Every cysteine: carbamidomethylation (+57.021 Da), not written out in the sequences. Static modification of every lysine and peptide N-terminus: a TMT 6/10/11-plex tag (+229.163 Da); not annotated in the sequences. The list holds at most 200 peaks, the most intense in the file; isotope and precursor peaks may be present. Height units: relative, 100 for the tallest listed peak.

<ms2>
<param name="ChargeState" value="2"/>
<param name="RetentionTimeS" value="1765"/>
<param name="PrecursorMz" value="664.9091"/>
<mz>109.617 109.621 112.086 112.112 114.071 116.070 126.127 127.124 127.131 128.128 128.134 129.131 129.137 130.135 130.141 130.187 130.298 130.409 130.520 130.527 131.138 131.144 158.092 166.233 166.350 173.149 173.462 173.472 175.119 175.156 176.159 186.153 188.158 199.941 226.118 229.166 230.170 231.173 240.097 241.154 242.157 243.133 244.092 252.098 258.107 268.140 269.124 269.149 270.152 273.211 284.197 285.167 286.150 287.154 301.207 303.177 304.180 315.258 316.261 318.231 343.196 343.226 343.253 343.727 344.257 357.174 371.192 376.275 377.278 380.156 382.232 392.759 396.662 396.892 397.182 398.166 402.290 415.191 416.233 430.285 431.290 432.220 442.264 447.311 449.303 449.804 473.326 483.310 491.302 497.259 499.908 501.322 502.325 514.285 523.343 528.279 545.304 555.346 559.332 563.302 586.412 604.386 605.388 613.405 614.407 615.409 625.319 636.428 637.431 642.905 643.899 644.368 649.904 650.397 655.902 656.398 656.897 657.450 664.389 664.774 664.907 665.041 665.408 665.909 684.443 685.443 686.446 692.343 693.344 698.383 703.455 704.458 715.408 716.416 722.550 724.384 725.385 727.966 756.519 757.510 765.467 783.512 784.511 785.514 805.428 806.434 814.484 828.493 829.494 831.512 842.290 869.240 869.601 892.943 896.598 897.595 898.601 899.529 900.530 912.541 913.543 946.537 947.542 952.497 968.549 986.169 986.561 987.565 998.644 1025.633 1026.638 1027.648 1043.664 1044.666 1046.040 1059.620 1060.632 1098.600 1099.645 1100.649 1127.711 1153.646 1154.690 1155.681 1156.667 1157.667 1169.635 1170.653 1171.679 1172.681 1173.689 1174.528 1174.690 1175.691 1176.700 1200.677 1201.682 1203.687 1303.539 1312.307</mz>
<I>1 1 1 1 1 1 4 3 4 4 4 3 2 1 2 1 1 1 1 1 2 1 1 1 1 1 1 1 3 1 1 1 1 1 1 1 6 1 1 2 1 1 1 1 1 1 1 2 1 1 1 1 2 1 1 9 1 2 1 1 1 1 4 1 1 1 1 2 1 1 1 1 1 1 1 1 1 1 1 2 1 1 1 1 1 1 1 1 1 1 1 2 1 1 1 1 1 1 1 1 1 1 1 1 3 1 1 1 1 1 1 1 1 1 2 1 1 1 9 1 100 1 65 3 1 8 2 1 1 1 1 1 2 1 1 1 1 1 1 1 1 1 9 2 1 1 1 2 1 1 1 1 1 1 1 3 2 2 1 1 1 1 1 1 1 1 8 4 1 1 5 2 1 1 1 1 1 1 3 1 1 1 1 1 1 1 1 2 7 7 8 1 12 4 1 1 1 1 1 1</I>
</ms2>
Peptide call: LSALAVLEQR
Certainty: 99%
Modified residues: only the fixed ones
Elemental formula: C56[13C]4H106N15[15N]O17
Calculated mass: 1327.8026 Da
Explained intensity: 75%
Source protein: Probable electron transfer flavoprotein subunit alpha (CTHT_0034170, G0S648)
Protein positions: 37-46
Observed mass: 1327.804 Da
Cleavage: one end was not made by the enzyme
Stretches of unproven order: none
Annotated peaks: [(175.119, "y(1)"), (303.177, "y(2)"), (432.220, "y(3)"), (545.304, "y(4)"), (644.368, "y(5)"), (715.408, "y(6)"), (828.493, "y(7)"), (899.529, "y(8)"), (986.561, "y(9)"), (343.253, "b(1)"), (430.285, "b(2)"), (501.322, "b(3)"), (614.407, "b(4)"), (685.443, "b(5)"), (784.511, "b(6)"), (897.595, "b(7)"), (1026.638, "b(8)"), (1154.690, "b(9)"), (158.092, "y(1)-NH3"), (285.167, "y(2)-H2O"), (286.150, "y(2)-NH3"), (415.191, "y(3)-NH3"), (528.279, "y(4)-NH3"), (698.383, "y(6)-NH3"), (968.549, "y(9)-H2O"), (483.310, "b(3)-H2O"), (315.258, "a(1)"), (402.290, "a(2)"), (473.326, "a(3)"), (586.412, "a(4)"), (657.450, "a(5)"), (756.519, "a(6)"), (869.601, "a(7)"), (998.644, "a(8)"), (655.902, "prec-H2O^2"), (664.907, "prec^2"), (240.097, "int. EQ-H2O"), (243.133, "int. LE"), (258.107, "int. EQ"), (284.197, "int. LAV"), (343.196, "int. SALA"), (371.192, "int. LEQ"), (112.086, "imm. R-NH3"), (230.170, "cleaved tag"), (126.127, "reporter ion"), (127.124, "reporter ion"), (127.131, "reporter ion"), (128.128, "reporter ion"), (128.134, "reporter ion"), (129.131, "reporter ion"), (129.137, "reporter ion"), (130.135, "reporter ion"), (130.141, "reporter ion"), (131.138, "reporter ion"), (131.144, "reporter ion"), (231.173, "cleaved tag iso1"), (287.154, "y(2)-NH3 iso1"), (304.180, "y(2) iso1"), (316.261, "a(1) iso1"), (344.257, "b(1) iso1"), (431.290, "b(2) iso1"), (502.325, "b(3) iso1"), (615.409, "b(4) iso1"), (665.408, "prec^2 iso1"), (665.909, "prec^2 iso2"), (686.446, "b(5) iso1"), (716.416, "y(6) iso1"), (785.514, "b(6) iso1"), (829.494, "y(7) iso1"), (898.601, "b(7) iso1"), (900.530, "y(8) iso1"), (987.565, "y(9) iso1"), (1027.648, "b(8) iso1")]

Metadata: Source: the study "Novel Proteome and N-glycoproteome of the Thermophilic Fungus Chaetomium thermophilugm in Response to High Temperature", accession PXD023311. The sample originates from Thermochaetoides thermophila. Digestion of the proteins employed trypsin. The spectra come from Q Exactive Plus, and fragmentation was by HCD.